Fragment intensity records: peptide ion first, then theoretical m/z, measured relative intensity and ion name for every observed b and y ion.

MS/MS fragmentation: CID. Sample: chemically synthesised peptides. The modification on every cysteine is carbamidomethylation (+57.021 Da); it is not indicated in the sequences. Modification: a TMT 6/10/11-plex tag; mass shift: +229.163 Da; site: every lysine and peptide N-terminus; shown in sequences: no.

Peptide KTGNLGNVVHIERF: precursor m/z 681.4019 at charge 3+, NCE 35
294.218 7 b1++
322.187 17 y2
344.742 4 b2++
351.190 20 y5++
373.252 4 b3++
430.274 43 b4++
450.259 2 y7++
451.230 15 y3
486.816 22 b5++
515.326 17 b6++
564.314 26 y4
572.348 100 b7++
587.428 20 b1
592.333 17 y10++
621.882 63 b8++
649.354 65 y11++
671.416 54 b9++
701.373 41 y5
728.389 2 y13++
739.946 33 b10++
745.497 2 b3
796.488 30 b11++
800.441 43 y6
859.540 9 b4
861.009 26 b12++
899.510 9 y7
972.624 4 b5
1013.553 9 y8
1029.646 4 b6
1070.574 22 y9
1143.689 4 b7
1183.658 4 y10
1242.757 2 b8
1341.825 7 b9

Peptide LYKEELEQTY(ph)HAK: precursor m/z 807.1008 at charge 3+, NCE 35
292.690 8 y3++
343.254 13 b1
376.276 76 y1
414.204 7 y4++
432.291 13 b3++
447.313 63 y2
464.728 9 y5++
496.813 43 b4++
506.318 11 b2
528.758 9 y6++
561.334 95 b5++
584.372 71 y3
593.279 10 y7++
617.876 32 b6++
649.821 19 y8++
682.397 72 b7++
714.342 14 y9++
746.427 100 b8++
778.863 35 y10++
796.950 20 b9++
827.401 23 y4
863.576 12 b3
918.465 32 b10++
928.449 22 y5
957.492 14 y11++
986.995 49 b11++
992.618 14 b4
1022.513 41 b12++
1039.024 41 y12++
1056.508 5 y6
1121.661 21 b5
1185.550 3 y7
1234.745 11 b6
1298.634 11 y8
1363.787 24 b7
1491.846 7 b8
1556.719 1 y10
1592.894 2 b9
1835.923 2 b10

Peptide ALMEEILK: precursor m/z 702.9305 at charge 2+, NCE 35
301.207 60 b1
376.276 83 y1
414.291 70 b2
430.768 6 y5++
489.360 85 y2
496.288 1 y6++
545.332 99 b3
552.830 3 y7++
602.444 76 y3
674.374 72 b4
731.486 65 y4
803.417 100 b5
860.529 98 y5
916.501 78 b6
991.570 79 y6
1029.585 55 b7
1104.654 52 y7

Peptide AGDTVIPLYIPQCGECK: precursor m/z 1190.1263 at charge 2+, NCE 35
376.276 2 y1
473.256 26 b3
536.306 4 y2
574.303 15 b4
673.372 41 b5
722.370 4 y4
786.456 67 b6
882.401 5 y5
883.509 4 b7
996.593 9 b8
1010.460 1 y6
1107.512 100 y7
1159.656 18 b9
1220.596 15 y8
1272.740 32 b10
1383.660 10 y9
1496.744 2 y10
1497.851 3 b12
1593.797 73 y11
1706.881 9 y12
1805.949 1 y13
1843.946 1 b15
1906.997 7 y14